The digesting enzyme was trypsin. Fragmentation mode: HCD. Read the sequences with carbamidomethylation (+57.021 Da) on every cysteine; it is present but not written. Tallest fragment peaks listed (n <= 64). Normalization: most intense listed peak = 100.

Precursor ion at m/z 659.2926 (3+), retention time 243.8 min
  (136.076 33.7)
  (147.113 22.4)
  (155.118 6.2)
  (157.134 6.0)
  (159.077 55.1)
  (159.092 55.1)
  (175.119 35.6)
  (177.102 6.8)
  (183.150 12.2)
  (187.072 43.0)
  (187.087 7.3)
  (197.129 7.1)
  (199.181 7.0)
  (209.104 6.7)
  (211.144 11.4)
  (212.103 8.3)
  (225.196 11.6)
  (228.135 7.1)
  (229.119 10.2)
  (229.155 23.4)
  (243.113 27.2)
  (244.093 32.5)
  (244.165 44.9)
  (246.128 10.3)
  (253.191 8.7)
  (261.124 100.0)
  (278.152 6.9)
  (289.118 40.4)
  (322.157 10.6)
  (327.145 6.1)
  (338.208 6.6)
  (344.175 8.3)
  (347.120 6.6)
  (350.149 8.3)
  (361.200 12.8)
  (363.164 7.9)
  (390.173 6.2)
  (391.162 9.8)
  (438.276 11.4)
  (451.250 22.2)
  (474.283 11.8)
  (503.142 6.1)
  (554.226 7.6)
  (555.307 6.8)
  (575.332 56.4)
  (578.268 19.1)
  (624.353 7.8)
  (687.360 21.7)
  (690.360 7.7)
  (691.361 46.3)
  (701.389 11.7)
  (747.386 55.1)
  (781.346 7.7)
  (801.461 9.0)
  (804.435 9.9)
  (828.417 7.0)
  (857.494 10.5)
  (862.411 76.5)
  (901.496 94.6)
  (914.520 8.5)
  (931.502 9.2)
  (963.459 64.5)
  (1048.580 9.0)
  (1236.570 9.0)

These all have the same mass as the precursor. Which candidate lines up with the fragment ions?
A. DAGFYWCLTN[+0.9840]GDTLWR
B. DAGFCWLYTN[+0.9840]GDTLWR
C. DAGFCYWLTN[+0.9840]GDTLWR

A

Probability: 0.99
Peak annotations: y1+ = 175.119; y2+ = 361.200; y3+ = 474.283; y4+ = 575.332; y5+ = 690.360; y6+ = 747.386; y7+ = 862.411; y8+ = 963.459; y10+ = 1236.570; y13+++ = 578.268; b2+ = 187.072; b3+ = 244.093; b4+ = 391.162; b5+ = 554.226; y2-NH3+ = 344.175; a2+ = 159.077; a4+ = 363.164; internal YW-CO = 322.157; internal WC = 347.120; internal YW = 350.149; Y immonium = 136.076; W immonium = 159.092